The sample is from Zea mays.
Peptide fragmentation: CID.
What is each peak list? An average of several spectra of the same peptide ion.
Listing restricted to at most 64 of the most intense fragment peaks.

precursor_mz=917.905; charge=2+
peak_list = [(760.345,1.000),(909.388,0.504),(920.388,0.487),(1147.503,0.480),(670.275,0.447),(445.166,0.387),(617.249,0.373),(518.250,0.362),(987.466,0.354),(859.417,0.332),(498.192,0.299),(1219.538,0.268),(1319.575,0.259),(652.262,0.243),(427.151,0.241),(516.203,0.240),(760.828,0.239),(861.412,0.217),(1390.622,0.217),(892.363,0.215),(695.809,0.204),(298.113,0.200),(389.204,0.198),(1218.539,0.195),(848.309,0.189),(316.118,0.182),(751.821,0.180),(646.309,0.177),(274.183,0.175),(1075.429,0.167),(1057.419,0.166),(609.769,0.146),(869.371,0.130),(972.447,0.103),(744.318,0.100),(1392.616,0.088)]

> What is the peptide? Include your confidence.
EWEATAC(+57.02)QVNQEDVR (99%)

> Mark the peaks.
y6 760.35, p-NH3++ 909.39, y9 1147.50, b6-H2O 670.28, b3 445.17, b5 617.25, y4 518.25, y8 987.47, y7 859.42, b4-H2O 498.19, y10 iso1 1219.54, y11 1319.58, b3-H2O 427.15, b4 516.20, y12 1390.62, y12++ 695.81, b2-H2O 298.11, y3 389.20, y10 1218.54, b7 848.31, b2 316.12, y13-NH3++ 751.82, y5 646.31, y2 274.18, b9 1075.43, b9-H2O 1057.42, y10++ 609.77